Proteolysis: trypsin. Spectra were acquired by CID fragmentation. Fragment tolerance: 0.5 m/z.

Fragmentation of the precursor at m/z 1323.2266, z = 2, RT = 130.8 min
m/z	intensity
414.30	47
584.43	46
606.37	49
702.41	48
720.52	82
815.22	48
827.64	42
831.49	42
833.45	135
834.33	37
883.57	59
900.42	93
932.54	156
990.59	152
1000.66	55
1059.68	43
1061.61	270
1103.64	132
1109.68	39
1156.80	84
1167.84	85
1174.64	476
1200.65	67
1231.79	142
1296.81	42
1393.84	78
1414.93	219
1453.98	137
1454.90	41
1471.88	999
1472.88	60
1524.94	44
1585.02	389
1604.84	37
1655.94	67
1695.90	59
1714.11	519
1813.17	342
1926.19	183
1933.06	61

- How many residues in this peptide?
  It contains 24 residues.

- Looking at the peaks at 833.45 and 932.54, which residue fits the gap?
  The spacing comes out at 99.09. That corresponds to valine (V), residue mass 99.07.

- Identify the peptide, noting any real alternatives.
  VKDYVDIVEIGTPIIYNEGLPAVK
Chance of being right: 0.99
Close rivals: none in contention

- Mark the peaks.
  y14 = 1471.88; y16 = 1714.11; b10 = 1174.64; y15 = 1585.02; y17 = 1813.17; b9 = 1061.61; y13 = 1414.93; y18 = 1926.19; b8 = 932.54; y9 = 990.59; b11 = 1231.79; y14-H2O = 1453.98; b7 = 833.45; y10 = 1103.64; b10-H2O or b21-NH3^2 = 1156.80; b6 = 720.52; b15 = 1655.94; b17 = 1933.06; y14 isotope = 1472.88; y16-H2O = 1695.90; b6-H2O = 702.41; y4 = 414.30; y6 = 584.43; b14-H2O = 1524.94; y8 = 827.64; y12-NH3 = 1296.81; b7 isotope = 834.33

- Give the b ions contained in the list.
  b6, b7, b8, b9, b10, b11, b15 and b17.

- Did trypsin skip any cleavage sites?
  The peptide has 1, after K2.